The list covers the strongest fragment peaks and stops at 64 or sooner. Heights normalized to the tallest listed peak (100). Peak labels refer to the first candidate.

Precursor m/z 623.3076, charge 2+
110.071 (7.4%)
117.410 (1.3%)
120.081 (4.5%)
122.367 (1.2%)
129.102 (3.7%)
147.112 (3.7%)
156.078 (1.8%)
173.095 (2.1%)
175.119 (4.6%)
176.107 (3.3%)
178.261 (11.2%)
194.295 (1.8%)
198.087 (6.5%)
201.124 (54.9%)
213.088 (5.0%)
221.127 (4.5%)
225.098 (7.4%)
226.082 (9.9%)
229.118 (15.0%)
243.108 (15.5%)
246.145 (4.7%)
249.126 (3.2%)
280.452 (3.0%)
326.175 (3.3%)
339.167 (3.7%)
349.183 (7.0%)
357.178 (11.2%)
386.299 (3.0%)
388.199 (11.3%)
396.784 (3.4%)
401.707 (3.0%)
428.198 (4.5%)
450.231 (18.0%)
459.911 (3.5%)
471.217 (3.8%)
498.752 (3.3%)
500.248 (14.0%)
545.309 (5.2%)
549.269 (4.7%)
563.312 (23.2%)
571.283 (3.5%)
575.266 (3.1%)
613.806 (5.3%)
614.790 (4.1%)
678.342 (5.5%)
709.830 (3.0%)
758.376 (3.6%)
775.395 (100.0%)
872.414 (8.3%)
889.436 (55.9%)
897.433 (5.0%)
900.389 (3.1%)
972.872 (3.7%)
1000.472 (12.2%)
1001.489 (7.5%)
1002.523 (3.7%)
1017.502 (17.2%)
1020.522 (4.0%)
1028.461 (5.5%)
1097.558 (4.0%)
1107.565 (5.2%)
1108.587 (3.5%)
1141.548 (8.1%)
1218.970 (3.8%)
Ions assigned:
ion	m/z
y1	175.119
a2	201.124
internal-PD	213.088
b2	229.118
internal-QN	243.108
b3-H2O	339.167
y3	349.183
b3	357.178
y7²⁺	388.199
y4	450.231
b4	471.217
y9-H2O²⁺	500.248
y5-H2O	545.309
y5	563.312
precursor-NH3²⁺	614.790
y6	678.342
y7-NH3	758.376
y7	775.395
y8-NH3	872.414
y8	889.436
b8	897.433
y9-NH3	1000.472
y9	1017.502
Interpretation: DIQNPDITSSR
Estimated confidence: confident, 99%
Other candidates: none found
Mods: none
Monoisotopic mass: 1244.5997 Da
Backbone bonds with an ion: 8 of 10
Taxon: Homo sapiens
Order not fixed by the main ion series: D1-I2

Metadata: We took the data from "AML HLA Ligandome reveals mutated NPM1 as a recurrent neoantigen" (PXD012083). Material from Homo sapiens was analysed. Sample details: clinical group: acute myeloid leukemia; extract: HLA-bound peptides (immunoprecipitation). Was there a digestion step? No, the peptides were measured without protease treatment. Peptide fragmentation: HCD.